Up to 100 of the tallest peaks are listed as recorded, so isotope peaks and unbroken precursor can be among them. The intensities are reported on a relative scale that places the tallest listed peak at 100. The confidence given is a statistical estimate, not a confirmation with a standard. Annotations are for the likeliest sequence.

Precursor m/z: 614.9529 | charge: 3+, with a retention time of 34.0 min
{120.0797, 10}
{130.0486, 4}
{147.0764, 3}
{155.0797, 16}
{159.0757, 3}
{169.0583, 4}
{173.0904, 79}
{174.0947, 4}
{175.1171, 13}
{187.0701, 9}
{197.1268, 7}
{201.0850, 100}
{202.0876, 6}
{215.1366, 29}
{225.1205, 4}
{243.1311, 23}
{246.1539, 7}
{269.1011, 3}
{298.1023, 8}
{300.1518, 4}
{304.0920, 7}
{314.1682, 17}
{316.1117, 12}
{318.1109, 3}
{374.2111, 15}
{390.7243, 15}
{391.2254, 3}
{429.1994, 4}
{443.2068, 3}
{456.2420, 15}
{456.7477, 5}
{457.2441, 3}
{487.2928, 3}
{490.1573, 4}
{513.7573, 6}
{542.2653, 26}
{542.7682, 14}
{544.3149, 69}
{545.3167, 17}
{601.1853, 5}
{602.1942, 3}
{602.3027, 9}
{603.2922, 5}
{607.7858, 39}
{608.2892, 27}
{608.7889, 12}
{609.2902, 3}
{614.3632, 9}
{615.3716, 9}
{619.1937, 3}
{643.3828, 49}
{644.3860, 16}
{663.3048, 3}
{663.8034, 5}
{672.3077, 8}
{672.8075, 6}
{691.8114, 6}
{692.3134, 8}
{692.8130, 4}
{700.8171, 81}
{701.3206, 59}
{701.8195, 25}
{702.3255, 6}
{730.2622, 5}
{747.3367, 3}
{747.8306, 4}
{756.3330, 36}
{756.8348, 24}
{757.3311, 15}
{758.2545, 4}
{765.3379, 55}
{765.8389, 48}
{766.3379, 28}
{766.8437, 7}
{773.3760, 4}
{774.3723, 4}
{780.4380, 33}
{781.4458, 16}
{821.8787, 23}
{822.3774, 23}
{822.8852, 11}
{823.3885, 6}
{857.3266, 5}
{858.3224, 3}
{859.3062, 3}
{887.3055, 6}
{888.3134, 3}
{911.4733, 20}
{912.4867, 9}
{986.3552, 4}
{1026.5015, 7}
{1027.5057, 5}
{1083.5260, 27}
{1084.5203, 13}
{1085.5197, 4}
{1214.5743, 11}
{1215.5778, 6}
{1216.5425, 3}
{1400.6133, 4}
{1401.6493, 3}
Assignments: y1 +R at 175.1171; y2 +A at 246.1539; y3 +Q at 374.2111; y4 +L at 487.2928; y5 +G at 544.3149; y6 +V at 643.3828; y7 +H at 780.4380; y7^2 at 390.7243; y8 +M at 911.4733; y8^2 at 456.2420; y9 +D at 1026.5015; y9^2 at 513.7573; y10 +G at 1083.5260; y10^2 at 542.2653; y11 +M at 1214.5743; y11^2 at 607.7858; y12^2 +E at 672.3077; y13^2 +G at 700.8171; y14^2 +E at 765.3379; y15^2 +I at 821.8787; b2 +AE at 201.0850; b3 +I at 314.1682; b4 +E at 443.2068; y12-18^2 at 663.3048; y13-18^2 at 691.8114; y14-18^2 at 756.3330; a2 at 173.0904; internal EG-28 at 159.0757; internal EG-18 at 169.0583; internal EG at 187.0701; internal EI-28 at 215.1366; internal EI-18 at 225.1205; internal EI at 243.1311; internal EGE-18 at 298.1023; internal IEG at 300.1518; internal MGD at 304.0920; internal EGE at 316.1117; internal GEM at 318.1109; a2 13C at 174.0947; b2 13C at 202.0876; y7^2 13C at 391.2254; y8^2 13C at 456.7477; y10^2 13C at 542.7682; y5 13C at 545.3167; y11^2 13C at 608.2892; y11^2 13C2 at 608.7889; y11^2 13C3 at 609.2902; y6 13C at 644.3860; y12^2 13C at 672.8075; y13-18^2 13C at 692.3134; y13-18^2 13C2 at 692.8130; y13^2 13C at 701.3206; y13^2 13C2 at 701.8195; y13^2 13C3 at 702.3255; y14-18^2 13C at 756.8348; y14-18^2 13C2 at 757.3311; y14^2 13C at 765.8389; y14^2 13C2 at 766.3379; y14^2 13C3 at 766.8437; y7 13C at 781.4458; y15^2 13C at 822.3774; y15^2 13C2 at 822.8852; y15^2 13C3 at 823.3885; y9 13C at 1027.5057; y10 13C at 1084.5203; y10 13C2 at 1085.5197; y11 13C at 1215.5778
Sequence: AEIEGEMGDMHVGLQAR - 99%
Modified residues: none
Elemental formula: C75H123N23O27S2
Error: -1.7 ppm
Bond coverage: 15 of 16
Observed mass: 1841.837 Da

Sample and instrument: The peptides come from proteins digested with trypsin. Spectra were acquired by HCD fragmentation; the instrument was Orbitrap Exploris 480.